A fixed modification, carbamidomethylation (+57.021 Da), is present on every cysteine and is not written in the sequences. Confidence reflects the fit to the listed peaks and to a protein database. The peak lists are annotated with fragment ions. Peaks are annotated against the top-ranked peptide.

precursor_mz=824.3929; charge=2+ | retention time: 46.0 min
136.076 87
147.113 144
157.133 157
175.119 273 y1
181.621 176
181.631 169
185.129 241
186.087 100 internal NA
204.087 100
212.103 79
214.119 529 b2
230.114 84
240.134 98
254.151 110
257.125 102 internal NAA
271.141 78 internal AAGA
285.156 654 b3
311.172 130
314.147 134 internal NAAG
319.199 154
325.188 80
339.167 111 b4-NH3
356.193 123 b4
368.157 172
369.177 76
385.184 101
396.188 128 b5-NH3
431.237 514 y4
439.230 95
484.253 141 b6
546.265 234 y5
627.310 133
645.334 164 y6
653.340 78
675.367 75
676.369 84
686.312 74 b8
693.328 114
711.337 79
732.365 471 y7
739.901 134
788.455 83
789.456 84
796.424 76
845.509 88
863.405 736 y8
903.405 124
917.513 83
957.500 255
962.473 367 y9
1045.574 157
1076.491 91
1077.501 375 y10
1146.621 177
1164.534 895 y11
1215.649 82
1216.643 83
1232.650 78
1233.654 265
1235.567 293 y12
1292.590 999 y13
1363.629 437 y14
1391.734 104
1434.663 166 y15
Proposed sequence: VNAAGASDVMSVN(deam)GQAR
Certainty: 99%
Elemental formula: C65H110N22O26S
Theoretical neutral mass: 1646.7682 Da
Mass error: +1.8 ppm
Intensity explained: 63%
Backbone bonds with an ion: 13 of 16
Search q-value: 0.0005
Measured neutral mass: 1646.771 Da
Residues whose order the peaks leave open: V1-N2, G14-A16

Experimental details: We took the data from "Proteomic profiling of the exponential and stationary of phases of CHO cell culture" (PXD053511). organism=Cricetulus griseus. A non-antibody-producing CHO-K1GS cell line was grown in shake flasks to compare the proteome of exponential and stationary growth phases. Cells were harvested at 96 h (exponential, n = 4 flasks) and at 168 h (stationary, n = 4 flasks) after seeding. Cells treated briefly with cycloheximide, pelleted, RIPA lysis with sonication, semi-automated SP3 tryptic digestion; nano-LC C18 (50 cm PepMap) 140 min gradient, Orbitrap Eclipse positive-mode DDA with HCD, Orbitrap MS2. Digestion enzyme: trypsin. The fragmentation method was HCD, and the measurements were made on Orbitrap Eclipse.